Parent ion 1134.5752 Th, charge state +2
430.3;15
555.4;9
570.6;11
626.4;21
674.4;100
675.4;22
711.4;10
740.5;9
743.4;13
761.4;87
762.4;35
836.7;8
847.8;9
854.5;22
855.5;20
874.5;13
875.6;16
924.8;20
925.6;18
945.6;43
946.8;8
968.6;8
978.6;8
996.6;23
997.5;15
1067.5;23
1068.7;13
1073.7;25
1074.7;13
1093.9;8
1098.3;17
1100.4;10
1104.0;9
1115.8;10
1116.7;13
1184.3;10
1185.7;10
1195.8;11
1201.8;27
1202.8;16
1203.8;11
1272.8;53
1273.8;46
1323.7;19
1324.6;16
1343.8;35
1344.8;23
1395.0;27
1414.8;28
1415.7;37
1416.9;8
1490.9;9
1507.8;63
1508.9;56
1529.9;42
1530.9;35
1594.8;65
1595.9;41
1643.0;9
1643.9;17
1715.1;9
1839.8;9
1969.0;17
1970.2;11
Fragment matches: 430.3 [y4] | 674.4 [y6] | 761.4 [y7] | 874.5 [y8] | 945.6 [y9] | 1073.7 [y10] | 1201.8 [y11] | 1272.8 [y12] | 1343.8 [y13] | 1414.8 [y14] | 1529.9 [y15] | 1643.0 [y16] | 555.4 [b6] | 626.4 [b7] | 854.5 [b9] | 996.6 [b11] | 1067.5 [b12] | 1195.8 [b13] | 1323.7 [b14] | 1395.0 [b15] | 1507.8 [b16] | 1594.8 [b17] | 743.4 [y7-18] | 836.7 [b9-18] | 978.6 [b11-18] | 1490.9 [b16-17] | 711.4 [a8] | 968.6 [a11] | 675.4 [y6 13C] | 762.4 [y7 13C] | 997.5 [b11 13C] | 1074.7 [y10 13C] | 1202.8 [y11 13C] | 1273.8 [y12 13C] | 1324.6 [b14 13C] | 1344.8 [y13 13C] | 1508.9 [b16 13C] | 1530.9 [y15 13C] | 1595.9 [b17 13C]
Peptide call: PAVSAEAIDAAAQQALSPFEGPK
Estimated probability: 0.99
Mods: none; Formula: C100H158N26O34; Error: -3.3 ppm; Intensity explained: 78%; Bond coverage: 13 of 22; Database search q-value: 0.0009; Measured neutral mass: 2267.136 Da; Order not fixed by the main ion series: P1-E6, P18-F19, E20-K23

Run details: The specimen is from Mycobacterium tuberculosis variant bovis BCG. Sample details: strain: BCG; material: membrane vesicles; extract: SDS-PAGE in-gel tryptic digest. For digestion, trypsin was used. MS instrument: LTQ Orbitrap Velos Pro. Fragments were measured at unit resolution, so match them within 0.5 m/z.